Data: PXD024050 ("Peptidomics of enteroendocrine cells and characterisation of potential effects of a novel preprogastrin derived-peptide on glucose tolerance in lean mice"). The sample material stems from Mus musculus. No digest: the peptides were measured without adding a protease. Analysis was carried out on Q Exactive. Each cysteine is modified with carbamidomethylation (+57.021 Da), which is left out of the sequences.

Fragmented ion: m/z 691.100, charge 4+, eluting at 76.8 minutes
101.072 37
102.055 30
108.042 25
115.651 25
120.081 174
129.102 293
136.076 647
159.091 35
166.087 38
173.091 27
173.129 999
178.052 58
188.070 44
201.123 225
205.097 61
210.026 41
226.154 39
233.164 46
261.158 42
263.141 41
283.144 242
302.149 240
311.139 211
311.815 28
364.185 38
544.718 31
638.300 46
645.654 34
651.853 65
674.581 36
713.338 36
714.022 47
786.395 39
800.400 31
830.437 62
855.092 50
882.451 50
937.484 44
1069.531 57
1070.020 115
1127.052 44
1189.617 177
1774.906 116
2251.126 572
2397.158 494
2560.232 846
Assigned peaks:
- y1+ +W, 205.097
- y10+, 1189.617
- y11++ +I, 651.853
- y14++ +KND, 830.437
- y15+ +D, 1774.906
- y18++ +AYE, 1069.531
- y18+++, 713.338
- y19+ +L, 2251.126
- b2+ +SL, 201.123
- b3+ +Y, 364.185
- a2+, 173.129
- TA internal, 173.091
- PK internal, 226.154
- FL-CO internal, 233.164
- FL internal, 261.158
- YF-CO internal, 283.144
- YF internal, 311.139
- Imm-E, 102.055
- Imm-F, 120.081
- Imm-Y, 136.076
- Imm-W, 159.091
Proposed sequence: SLYFLAYEDKNDIPKDKSEKTAW - strong, 90%
Modifications: none; Calculated monoisotopic mass: 2760.3647 Da; Share of listed intensity explained: 58%; Backbone bonds with an ion: 9 of 22; Organism: Mus musculus; Measured neutral mass: 2760.371 Da; Stretches of unproven order: S1-L2, A6-E8, K10-D12, P14-A22